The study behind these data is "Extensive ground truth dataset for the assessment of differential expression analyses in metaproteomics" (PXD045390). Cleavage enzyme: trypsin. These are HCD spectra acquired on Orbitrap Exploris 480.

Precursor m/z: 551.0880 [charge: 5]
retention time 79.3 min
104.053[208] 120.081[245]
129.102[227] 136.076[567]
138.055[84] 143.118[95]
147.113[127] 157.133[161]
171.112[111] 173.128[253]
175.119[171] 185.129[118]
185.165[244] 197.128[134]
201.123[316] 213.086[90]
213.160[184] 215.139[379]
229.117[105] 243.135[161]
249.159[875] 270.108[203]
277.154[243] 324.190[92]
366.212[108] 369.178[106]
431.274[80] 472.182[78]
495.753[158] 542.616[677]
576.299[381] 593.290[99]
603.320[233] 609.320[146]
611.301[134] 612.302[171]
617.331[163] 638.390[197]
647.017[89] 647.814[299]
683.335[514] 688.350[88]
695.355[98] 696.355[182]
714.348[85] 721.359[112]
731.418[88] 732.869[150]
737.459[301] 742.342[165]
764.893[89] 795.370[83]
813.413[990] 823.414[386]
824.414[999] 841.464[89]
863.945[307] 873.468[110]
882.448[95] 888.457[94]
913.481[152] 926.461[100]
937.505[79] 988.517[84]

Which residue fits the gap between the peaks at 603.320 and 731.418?
The peaks are 128.098 apart, matching lysine (K) with residue mass 128.095.

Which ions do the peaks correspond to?
104.053 (Imm-M) | 175.119 (y(1)) | 215.139 (a(2)) | 243.135 (b(2)) | 270.108 (internal-GPD) | 324.190 (b(3)-H2O) | 366.212 (y(6)++) | 369.178 (y(10)+++) | 431.274 (y(3)) | 495.753 (y(9)++) | 542.616 (y(15)+++) | 576.299 (y(16)+++) | 593.290 (b(6)-H2O) | 603.320 (y(5)) | 609.320 (y(17)+++) | 611.301 (b(6)) | 647.017 (y(18)+++) | 714.348 (a(7)) | 731.418 (y(6)) | 742.342 (b(7)) | 764.893 (y(14)++) | 795.370 (b(8)-H2O) | 813.413 (y(15)++) | 863.945 (y(16)++) | 913.481 (y(17)++) | 926.461 (b(9))

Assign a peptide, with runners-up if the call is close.
1) EIVGPDMAIVTPGIRPDGSDKGDQKR (0.99)